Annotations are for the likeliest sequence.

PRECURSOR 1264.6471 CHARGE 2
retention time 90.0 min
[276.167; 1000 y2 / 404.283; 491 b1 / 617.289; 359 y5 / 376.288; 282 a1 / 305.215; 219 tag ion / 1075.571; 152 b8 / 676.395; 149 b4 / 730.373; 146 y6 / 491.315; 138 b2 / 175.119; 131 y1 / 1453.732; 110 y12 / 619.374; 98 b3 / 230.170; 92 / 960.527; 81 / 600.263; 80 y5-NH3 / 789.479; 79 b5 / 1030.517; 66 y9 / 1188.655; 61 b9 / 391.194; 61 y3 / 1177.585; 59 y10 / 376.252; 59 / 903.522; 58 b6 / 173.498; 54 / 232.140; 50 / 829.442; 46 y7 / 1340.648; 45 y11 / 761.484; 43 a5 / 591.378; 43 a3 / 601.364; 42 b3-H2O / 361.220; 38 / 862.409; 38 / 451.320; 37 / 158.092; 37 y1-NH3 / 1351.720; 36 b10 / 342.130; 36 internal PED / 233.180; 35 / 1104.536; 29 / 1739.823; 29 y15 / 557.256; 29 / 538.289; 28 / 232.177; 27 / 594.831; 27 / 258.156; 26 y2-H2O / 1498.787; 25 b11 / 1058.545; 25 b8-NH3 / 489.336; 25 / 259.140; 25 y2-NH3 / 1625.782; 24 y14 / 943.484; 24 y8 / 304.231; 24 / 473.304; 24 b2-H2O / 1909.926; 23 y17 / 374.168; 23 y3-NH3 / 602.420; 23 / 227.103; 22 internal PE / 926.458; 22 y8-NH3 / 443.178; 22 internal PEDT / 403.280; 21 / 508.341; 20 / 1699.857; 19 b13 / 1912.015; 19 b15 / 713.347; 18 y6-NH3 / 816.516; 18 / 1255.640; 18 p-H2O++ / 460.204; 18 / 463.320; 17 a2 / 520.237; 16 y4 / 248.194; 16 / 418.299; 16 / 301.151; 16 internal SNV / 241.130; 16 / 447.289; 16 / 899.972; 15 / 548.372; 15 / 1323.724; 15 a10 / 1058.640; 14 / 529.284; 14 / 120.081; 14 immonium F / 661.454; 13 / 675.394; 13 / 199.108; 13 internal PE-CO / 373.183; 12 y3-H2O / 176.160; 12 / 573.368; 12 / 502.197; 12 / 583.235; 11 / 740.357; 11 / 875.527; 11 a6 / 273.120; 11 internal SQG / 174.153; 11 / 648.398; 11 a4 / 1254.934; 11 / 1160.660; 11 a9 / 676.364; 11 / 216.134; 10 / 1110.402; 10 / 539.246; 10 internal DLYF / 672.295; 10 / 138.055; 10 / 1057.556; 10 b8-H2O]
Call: [TMTpro]-VSQGLNGDLYFSNVLPEDTR
Posterior probability: 0.99
Theoretical neutral mass: 2527.2879 Da | Backbone bonds with an ion: 18 of 19 | Precursor neutral mass: 2527.280 Da

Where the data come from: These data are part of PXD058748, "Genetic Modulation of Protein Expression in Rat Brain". The sample was obtained from Rattus norvegicus. The sample: material: whole brain. Peptides were generated by digestion with trypsin. Note that the data were acquired on Orbitrap Fusion with HCD fragmentation.